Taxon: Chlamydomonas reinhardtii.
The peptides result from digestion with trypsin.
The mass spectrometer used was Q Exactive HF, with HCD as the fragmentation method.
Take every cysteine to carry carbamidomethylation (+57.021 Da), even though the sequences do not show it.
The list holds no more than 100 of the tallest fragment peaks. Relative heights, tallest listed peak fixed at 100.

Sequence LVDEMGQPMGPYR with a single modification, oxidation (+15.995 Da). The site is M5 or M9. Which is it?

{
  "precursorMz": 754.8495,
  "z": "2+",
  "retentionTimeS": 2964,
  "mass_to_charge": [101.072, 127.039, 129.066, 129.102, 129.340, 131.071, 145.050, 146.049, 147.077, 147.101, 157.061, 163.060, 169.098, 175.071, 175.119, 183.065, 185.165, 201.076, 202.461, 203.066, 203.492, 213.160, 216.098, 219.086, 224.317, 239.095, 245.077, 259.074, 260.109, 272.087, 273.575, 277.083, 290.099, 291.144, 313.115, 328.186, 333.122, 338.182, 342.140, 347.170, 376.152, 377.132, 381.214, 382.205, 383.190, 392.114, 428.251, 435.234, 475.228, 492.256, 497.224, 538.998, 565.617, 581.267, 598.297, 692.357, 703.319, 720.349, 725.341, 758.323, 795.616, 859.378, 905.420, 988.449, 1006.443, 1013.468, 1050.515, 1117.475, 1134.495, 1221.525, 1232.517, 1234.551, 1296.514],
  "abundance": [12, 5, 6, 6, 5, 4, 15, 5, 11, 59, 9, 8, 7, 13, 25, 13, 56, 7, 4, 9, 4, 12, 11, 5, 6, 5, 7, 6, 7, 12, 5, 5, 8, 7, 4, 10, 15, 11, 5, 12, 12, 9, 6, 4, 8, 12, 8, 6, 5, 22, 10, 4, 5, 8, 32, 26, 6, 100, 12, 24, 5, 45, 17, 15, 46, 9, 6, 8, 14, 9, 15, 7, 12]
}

Modified at M5: LVDEM[Oxidation]GQPMGPYR. It is M5, and not M9, that fits y6 at 720.349 and y8 at 905.420.

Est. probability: 99%
Annotation: 175.119 [y1], 338.182 [y2], 435.234 [y3], 492.256 [y4], 720.349 [y6], 905.420 [y8], 213.160 [b2], 328.186 [b3], 475.228 [y4-NH3], 703.319 [y6-NH3], 725.341 [b7-CH4SO], 185.165 [a2], 333.122 [internal-M[Oxidation]GQ], 392.114 [internal-DEM[Oxidation]], 101.072 [immonium Q]